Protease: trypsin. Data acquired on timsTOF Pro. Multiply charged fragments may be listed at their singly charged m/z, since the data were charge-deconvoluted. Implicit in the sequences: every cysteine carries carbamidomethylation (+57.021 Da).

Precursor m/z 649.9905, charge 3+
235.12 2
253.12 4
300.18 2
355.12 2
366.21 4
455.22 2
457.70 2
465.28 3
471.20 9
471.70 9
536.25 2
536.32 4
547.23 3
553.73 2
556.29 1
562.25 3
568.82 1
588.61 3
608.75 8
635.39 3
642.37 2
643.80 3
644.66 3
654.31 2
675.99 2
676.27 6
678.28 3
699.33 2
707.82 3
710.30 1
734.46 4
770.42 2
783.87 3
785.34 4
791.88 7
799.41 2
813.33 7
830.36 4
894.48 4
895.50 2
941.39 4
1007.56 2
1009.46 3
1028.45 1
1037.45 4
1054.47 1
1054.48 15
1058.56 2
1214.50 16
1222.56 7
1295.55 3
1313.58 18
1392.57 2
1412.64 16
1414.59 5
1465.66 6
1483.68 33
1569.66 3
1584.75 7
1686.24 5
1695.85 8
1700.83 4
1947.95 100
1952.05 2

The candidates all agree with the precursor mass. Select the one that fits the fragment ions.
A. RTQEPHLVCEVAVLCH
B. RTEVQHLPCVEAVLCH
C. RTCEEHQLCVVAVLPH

C fits best. Matched fragment ions of the b and y series: 0 for A, 0 for B and 19 for C.

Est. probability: 99%
Peak identities: 366.21 (y3+); 465.28 (y4+); 471.20 (b7++); 471.70 (b7++ isotope); 536.32 (y5+); 547.23 (b4+); 635.39 (y6+); 676.27 (b5+); 734.46 (y7+); 785.34 (a6+); 791.88 (b13++); 813.33 (b6+); 894.48 (y8+); 941.39 (b7+); 1007.56 (y9+); 1037.45 (b8-NH3+); 1054.47 (b8+); 1214.50 (b9+); 1295.55 (b10-H2O+); 1313.58 (b10+); 1412.64 (b11+); 1465.66 (b12-H2O+); 1483.68 (b12+); 1695.85 (b14+); 1947.95 (p+)